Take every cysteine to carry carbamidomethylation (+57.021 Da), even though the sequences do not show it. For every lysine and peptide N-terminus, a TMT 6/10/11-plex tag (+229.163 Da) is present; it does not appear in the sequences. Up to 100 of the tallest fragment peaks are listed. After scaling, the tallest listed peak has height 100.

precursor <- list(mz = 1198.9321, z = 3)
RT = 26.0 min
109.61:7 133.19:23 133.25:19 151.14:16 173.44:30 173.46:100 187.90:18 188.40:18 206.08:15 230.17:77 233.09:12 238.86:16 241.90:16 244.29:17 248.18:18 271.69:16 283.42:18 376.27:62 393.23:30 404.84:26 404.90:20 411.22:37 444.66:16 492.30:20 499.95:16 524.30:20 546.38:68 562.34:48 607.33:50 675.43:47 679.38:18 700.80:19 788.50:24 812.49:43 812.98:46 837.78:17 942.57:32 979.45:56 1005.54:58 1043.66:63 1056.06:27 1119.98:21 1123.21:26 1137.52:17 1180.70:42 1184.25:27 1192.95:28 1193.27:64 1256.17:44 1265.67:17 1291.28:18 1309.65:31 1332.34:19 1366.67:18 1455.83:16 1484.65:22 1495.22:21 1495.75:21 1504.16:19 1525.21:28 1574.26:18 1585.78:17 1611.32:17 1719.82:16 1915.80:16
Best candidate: YVDQEDSSTTETPCEPVTEIVRPADGLK [0.90]
Chemical formula: C148[13C]8H250N36[15N]2O56S | Monoisotopic mass: 3593.7813 Da | Intensity explained: 36% | Precursor neutral mass: 3593.774 Da
Fragment annotation: 230.17 tag ion, 546.38 y3, 1193.27 prec-17(3+), 376.27 y1, 1005.54 y16(2+), 979.45 b6, 607.33 b3, 1256.17 y21-18(2+), 812.49 y13(2+), 393.23 b1, 1525.21 b25(2+), 1192.95 prec-18(3+), 1056.06 y17(2+), 1484.65 b11, 492.30 b2

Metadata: Organism of origin: Arabidopsis thaliana. Quantitative proteomics of Arabidopsis thaliana seedlings comparing the gr1 mutant with wild type. Samples were TMT 6-plex labelled, pooled and fractionated by high pH reverse-phase HPLC, so each run is one fraction of the mixed sample. Experimental condition: material: seedling. The peptides come from proteins digested with trypsin. Spectra were recorded on Q Exactive using HCD fragmentation.